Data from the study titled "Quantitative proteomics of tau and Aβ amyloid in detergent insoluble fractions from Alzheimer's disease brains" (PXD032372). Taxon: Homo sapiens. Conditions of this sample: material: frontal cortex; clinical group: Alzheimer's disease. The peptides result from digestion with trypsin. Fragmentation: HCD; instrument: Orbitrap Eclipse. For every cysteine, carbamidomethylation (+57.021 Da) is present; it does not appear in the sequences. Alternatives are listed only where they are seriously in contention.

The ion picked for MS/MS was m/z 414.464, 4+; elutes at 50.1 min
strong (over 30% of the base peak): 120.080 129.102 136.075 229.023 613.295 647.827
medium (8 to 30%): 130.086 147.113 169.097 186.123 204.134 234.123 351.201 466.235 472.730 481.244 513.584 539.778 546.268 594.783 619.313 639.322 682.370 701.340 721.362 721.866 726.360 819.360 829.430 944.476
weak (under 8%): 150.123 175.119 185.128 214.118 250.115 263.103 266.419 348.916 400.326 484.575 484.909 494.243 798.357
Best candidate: VNFGRPEGGKFDFGK (0.99)
Mods: none
Molecular formula: C76H111N21O21
Calculated monoisotopic mass: 1653.8263 Da
Cleavages seen: 8 of 14
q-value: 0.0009
Species: Homo sapiens
Stretches of unproven order: V1-N2, R5-K10
Fragment assignments: [(120.080, "Imm-F"), (129.102, "y1-H2O"), (130.086, "y1-NH3"), (147.113, "y1"), (186.123, "a2"), (204.134, "y2"), (214.118, "b2"), (263.103, "internal FD"), (351.201, "y3"), (466.235, "y4"), (481.244, "y13^3"), (484.575, "b13^3"), (484.909, "b13^3+i"), (613.295, "y5"), (619.313, "y11^2"), (639.322, "y12-NH3^2"), (647.827, "y12^2"), (721.362, "y13^2"), (721.866, "y13^2+i"), (726.360, "b13^2")]